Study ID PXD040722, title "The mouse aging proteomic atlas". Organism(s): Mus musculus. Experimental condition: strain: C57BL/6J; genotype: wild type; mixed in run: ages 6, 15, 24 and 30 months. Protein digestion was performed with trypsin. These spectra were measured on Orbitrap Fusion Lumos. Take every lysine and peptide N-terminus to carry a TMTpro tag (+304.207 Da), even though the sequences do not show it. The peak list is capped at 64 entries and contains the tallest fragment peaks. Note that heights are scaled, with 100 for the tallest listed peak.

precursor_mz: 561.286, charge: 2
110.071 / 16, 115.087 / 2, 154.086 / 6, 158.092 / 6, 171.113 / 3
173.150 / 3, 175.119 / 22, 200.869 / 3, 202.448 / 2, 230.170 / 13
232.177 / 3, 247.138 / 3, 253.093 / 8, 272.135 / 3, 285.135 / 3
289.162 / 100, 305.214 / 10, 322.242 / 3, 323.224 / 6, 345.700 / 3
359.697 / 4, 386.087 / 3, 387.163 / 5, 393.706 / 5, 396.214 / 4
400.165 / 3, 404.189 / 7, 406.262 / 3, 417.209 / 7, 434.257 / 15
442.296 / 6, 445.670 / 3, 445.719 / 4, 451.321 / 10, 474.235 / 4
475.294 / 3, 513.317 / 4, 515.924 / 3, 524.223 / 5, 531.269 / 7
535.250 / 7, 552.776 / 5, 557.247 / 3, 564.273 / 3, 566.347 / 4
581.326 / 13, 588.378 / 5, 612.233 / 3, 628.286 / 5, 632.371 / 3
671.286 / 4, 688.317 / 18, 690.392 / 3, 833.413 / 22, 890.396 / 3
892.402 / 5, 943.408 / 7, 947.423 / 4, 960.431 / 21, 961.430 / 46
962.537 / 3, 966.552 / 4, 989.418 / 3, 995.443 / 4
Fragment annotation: immonium H 110.071, y1-NH3 158.092, y1 175.119, int(HD) 253.093, y3-NH3 272.135, int(FH) 285.135, y3 289.162, whole tag 305.214, y4-NH3 387.163, int(FHD) 400.165, y4 404.189, a1 406.262, b4++ 417.209, b1 434.257, b5++ 445.719, b6++ 474.235, y5-NH3 524.223, parent-NH3++ 552.776, b2 581.326, y6-NH3 671.286, y6 688.317, a3 690.392, b4 833.413
Rank 1: EFHDGGR
ID confidence: near certain, 98%
Mods: only the fixed ones | Calculated monoisotopic mass: 1120.5586 Da | Intensity explained: 55% | Bond coverage: 6 of 6 | Protein match: Androgen-dependent TFPI-regulating protein (Adtrp, Q8C138) | Position in protein: 36-42 | Protein's organism: Mus musculus | Neutral mass: 1120.557 Da | Residues the ladder does not order: none